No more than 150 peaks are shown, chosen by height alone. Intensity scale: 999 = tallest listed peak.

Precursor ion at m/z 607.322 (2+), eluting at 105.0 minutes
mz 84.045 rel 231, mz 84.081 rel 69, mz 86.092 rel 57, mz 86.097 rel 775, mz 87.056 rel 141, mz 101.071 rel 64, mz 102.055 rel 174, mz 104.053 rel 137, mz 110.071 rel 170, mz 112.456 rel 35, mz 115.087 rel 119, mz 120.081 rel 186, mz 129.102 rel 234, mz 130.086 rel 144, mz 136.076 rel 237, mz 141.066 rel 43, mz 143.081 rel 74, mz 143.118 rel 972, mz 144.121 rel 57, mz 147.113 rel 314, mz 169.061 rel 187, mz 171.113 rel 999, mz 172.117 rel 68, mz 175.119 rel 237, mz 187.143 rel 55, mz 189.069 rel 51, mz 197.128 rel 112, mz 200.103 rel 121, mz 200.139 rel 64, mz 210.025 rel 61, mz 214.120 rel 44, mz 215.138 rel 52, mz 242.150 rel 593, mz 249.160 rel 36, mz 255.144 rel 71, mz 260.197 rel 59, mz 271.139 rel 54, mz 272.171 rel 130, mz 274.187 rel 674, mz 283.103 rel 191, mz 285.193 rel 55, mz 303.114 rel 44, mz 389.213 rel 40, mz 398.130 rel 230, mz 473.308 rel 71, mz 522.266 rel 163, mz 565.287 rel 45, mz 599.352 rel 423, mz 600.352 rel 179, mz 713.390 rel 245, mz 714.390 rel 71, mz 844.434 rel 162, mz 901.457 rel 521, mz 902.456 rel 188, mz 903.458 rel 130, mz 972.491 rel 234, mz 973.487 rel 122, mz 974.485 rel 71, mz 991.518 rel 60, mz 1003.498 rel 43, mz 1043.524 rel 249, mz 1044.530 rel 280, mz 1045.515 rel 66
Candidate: AVAAGMNPLDVR
Match probability: 0.99
Molecular formula: C51H88N16O16S; Matched intensity: 69%; Bond coverage: 9 of 11; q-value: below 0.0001; Protein match: Mitochondrial chaperonin (HSP60, B5YLQ5); Location: 107-118; Order taken from the database: A1-V2, P8-L9
Labelled peaks: 86.097 -> Imm-L/I, 87.056 -> Imm-N, 104.053 -> Imm-M, 115.087 -> internal AA-CO, 143.081 -> internal AA, 143.118 -> a(2), 144.121 -> a(2) M+1, 171.113 -> b(2), 172.117 -> b(2) M+1, 175.119 -> y(1), 189.069 -> internal GM, 200.103 -> internal AAG, 242.150 -> b(3), 274.187 -> y(2), 303.114 -> internal GMN, 389.213 -> y(3), 522.266 -> y(10)^2, 599.352 -> y(5), 600.352 -> y(5) M+1, 713.390 -> y(6), 714.390 -> y(6) M+1, 844.434 -> y(7), 901.457 -> y(8), 902.456 -> y(8) M+1, 903.458 -> y(8) M+2, 972.491 -> y(9), 973.487 -> y(9) M+1, 974.485 -> y(9) M+2, 1043.524 -> y(10), 1044.530 -> y(10) M+1

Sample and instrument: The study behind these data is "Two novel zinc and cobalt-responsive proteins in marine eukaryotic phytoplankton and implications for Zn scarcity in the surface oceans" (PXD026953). Digestion enzyme: trypsin. The instrument was Q Exactive.